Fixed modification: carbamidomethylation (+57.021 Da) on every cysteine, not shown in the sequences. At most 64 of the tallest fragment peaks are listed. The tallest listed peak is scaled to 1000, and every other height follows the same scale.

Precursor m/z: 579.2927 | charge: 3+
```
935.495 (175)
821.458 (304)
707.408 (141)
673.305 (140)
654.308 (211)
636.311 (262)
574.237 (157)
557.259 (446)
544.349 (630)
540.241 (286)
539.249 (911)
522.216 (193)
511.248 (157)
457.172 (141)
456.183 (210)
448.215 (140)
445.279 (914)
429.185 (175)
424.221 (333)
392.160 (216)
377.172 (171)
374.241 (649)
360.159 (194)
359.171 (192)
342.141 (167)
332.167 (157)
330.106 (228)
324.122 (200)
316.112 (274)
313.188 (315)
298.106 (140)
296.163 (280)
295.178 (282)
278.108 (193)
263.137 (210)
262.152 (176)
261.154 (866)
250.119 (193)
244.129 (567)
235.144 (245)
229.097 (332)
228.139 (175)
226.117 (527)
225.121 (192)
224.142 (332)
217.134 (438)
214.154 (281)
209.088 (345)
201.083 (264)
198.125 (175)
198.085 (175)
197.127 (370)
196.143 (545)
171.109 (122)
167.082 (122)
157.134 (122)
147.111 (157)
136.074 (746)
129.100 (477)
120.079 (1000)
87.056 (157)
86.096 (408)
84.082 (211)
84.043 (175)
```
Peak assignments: y1 147.111, y2 261.154, y3 374.241, y4 445.279, y5 544.349, y6 707.408, y7 821.458, y8 935.495, b3 313.188, b5 557.259, b6 654.308, y1-H2O 129.100, y2-NH3 244.129, b2-H2O 224.142, b2-NH3 225.121, b3-H2O 295.178, b3-NH3 296.163, b4-H2O 424.221, b5-H2O 539.249, b5-NH3 540.241, b6-H2O 636.311, a2 214.154, internal AE 201.083, internal LN 228.139, internal NN 229.097, internal YV-CO 235.144, internal YV 263.137, internal AED-H2O 298.106, internal AED 316.112, internal PFN 359.171, internal DPF 360.159, internal NNY 392.160, internal NYVA 448.215, immonium E-H2O 84.043, immonium K-NH3 84.082, immonium L/I 86.096, immonium N 87.056, immonium F 120.079, immonium Y 136.074
Candidate sequences:
* QLAEDPFNNYVALNK 99%
Molecular formula: C78H118N20O25 | Calculated monoisotopic mass: 1734.8577 Da | Backbone bonds with an ion: 11 of 14 | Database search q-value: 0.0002 | Order not shown by the fragments: Q1-A3, E4-D5

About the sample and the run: Peptides were produced with trypsin as the protease.